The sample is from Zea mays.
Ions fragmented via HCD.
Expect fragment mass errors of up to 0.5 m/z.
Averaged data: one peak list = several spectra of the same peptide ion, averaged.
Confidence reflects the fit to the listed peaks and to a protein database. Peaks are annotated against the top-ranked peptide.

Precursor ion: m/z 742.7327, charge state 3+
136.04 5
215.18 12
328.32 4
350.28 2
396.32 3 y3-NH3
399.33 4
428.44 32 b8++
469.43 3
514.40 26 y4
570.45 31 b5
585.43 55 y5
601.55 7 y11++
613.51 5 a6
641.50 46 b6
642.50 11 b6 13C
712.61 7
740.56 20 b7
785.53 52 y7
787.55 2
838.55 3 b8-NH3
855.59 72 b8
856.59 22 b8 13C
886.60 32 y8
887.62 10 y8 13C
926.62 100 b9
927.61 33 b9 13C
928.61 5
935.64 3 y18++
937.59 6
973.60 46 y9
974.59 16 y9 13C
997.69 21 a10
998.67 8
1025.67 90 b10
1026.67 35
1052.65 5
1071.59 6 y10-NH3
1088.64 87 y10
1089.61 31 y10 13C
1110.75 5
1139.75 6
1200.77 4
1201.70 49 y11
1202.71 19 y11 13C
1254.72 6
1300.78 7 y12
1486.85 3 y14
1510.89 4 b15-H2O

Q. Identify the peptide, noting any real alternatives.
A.
#1 RLSNVAVDAVIDSTSIATTHR (prob. 0.99)

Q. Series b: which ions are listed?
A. b5, b6, b7, b8, b9 and b10.